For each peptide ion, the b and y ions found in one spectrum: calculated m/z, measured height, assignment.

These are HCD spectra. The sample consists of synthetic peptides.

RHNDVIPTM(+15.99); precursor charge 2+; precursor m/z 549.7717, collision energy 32
166.053=470 = y1
262.122=30 = b4(2+)
267.101=200 = y2
311.656=40 = b5(2+)
364.154=699 = y3
368.198=20 = b6(2+)
408.210=10 = b3
416.725=20 = b7(2+)
477.238=30 = y4
523.237=210 = b4
622.306=380 = b5
735.390=999 = b6
805.376=20 = y7
933.490=110 = b8

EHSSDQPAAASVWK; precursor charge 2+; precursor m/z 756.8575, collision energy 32
147.113=300 = y1
267.109=999 = b2
333.192=709 = y2
354.141=190 = b3
391.159=40 = b7(2+)
426.678=50 = b8(2+)
432.261=120 = y3
441.173=20 = b4
462.196=100 = b9(2+)
479.261=120 = y9(2+)
497.715=30 = b10(2+)
519.293=220 = y4
556.200=130 = b5
590.330=170 = y5
661.367=130 = y6
684.258=230 = b6
692.336=210 = y13(2+)
732.404=30 = y7
829.457=579 = y8
852.348=70 = b8
923.385=80 = b9
957.515=90 = y9
994.422=100 = b10
1072.542=80 = y10
1081.454=60 = b11
1159.574=200 = y11
1180.523=90 = b12
1246.606=420 = y12

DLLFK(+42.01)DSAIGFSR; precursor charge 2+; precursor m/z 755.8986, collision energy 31
175.119=60 = y1
229.118=669 = b2
262.151=130 = y2
342.202=370 = b3
409.219=70 = y3
466.241=440 = y4
489.271=50 = b4
511.767=60 = y9(2+)
579.325=220 = y5
585.301=120 = y10(2+)
641.843=20 = y11(2+)
650.362=120 = y6
659.376=40 = b5
737.394=519 = y7
852.421=999 = y8
932.472=20 = b8
1022.527=789 = y9
1169.595=759 = y10
1282.679=140 = y11

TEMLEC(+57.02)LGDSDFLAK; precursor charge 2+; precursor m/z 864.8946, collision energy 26
147.113=120 = y1
218.150=240 = y2
231.098=809 = b2
331.234=130 = y3
362.138=769 = b3
475.222=260 = b4
478.302=120 = y4
563.266=30 = y10(2+)
593.329=50 = y5
604.265=200 = b5
627.787=40 = y11(2+)
680.361=170 = y6
684.329=50 = y12(2+)
749.849=180 = y13(2+)
764.295=120 = b6
795.388=170 = y7
852.410=999 = y8
877.379=110 = b7
934.401=30 = b8
965.494=340 = y9
1049.428=20 = b9
1125.525=500 = y10
1254.567=430 = y11
1367.651=170 = y12
1398.555=20 = b12
1498.692=70 = y13
1511.639=10 = b13

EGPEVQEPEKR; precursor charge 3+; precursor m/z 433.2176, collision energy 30
152.111=20 = y2(2+)
175.119=140 = y1
187.071=30 = b2
265.158=380 = y4(2+)
284.124=60 = b3
303.214=300 = y2
393.709=260 = y6(2+)
432.257=100 = y3
443.243=460 = y7(2+)
507.764=370 = y8(2+)
529.309=999 = y4
556.291=190 = y9(2+)
584.801=60 = y10(2+)
658.352=360 = y5
786.410=250 = y6
885.479=80 = y7
1014.521=30 = y8

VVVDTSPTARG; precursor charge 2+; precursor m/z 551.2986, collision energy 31
199.144=789 = b2
251.143=30 = y5(2+)
298.213=60 = b3
404.225=10 = y4
413.239=40 = b4
452.230=20 = y9(2+)
501.278=350 = y5
514.287=20 = b5
588.310=230 = y6
689.358=390 = y7
804.385=589 = y8
903.453=999 = y9
1002.521=50 = y10

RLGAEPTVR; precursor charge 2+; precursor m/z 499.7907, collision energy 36
175.119=999 = y1
264.150=20 = b5(2+)
270.192=30 = b2
274.187=70 = y2
312.677=20 = b6(2+)
327.214=20 = b3
363.201=40 = b7(2+)
375.235=10 = y3
398.251=120 = b4
472.288=859 = y4
527.294=949 = b5
601.330=40 = y5
624.346=30 = b6
672.367=50 = y6
725.394=360 = b7
729.389=460 = y7
824.462=170 = b8
842.473=380 = y8

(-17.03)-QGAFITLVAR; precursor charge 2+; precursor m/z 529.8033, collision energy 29
175.119=50 = y1
246.156=130 = y2
336.724=10 = y6(2+)
345.224=140 = y3
387.166=310 = b4
458.309=190 = y4
500.250=60 = b5
559.356=999 = y5
601.298=60 = b6
672.440=280 = y6
819.509=10 = y7

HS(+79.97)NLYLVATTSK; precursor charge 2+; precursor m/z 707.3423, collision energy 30
147.113=370 = y1
234.145=779 = y2
305.065=519 = b2
335.193=669 = y3
404.673=50 = b6(2+)
419.107=110 = b3
436.240=649 = y4
454.207=180 = b7(2+)
489.726=90 = b8(2+)
507.277=999 = y5
532.192=370 = b4
540.250=40 = b9(2+)
606.346=500 = y6
695.255=410 = b5
719.430=519 = y7
808.339=480 = b6
882.493=539 = y8
907.407=440 = b7
978.444=190 = b8
995.577=180 = y9
1079.492=70 = b9
1109.620=410 = y10
1276.618=250 = y11

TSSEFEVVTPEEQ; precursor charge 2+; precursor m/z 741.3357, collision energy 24
147.076=200 = y1
189.087=10 = b2
276.119=80 = y2
405.162=40 = y3
502.214=829 = y4
552.230=40 = b5
603.262=999 = y5
681.273=90 = b6
702.330=110 = y6
780.341=210 = b7
801.399=100 = y7
879.409=210 = b8
930.441=20 = y8
980.457=130 = b9
1077.510=20 = y9
1206.552=30 = y10
1335.595=40 = b12

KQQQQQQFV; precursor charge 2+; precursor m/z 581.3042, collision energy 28
118.086=180 = y1
257.161=80 = b2
265.155=869 = y2
321.172=150 = b5(2+)
385.201=430 = b6(2+)
393.213=90 = y3
449.230=529 = b7(2+)
513.278=210 = b4
521.272=50 = y4
522.765=320 = b8(2+)
641.337=370 = b5
769.395=519 = b6
897.454=999 = b7
1044.522=120 = b8

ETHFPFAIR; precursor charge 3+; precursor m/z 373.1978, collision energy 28
175.119=210 = y1
180.124=10 = y3(2+)
288.203=310 = y2
302.184=50 = y5(2+)
359.240=999 = y3
368.156=80 = b3
506.309=240 = y4
515.225=90 = b4
603.361=80 = y5
612.278=20 = b5
750.430=30 = y6
759.346=10 = b6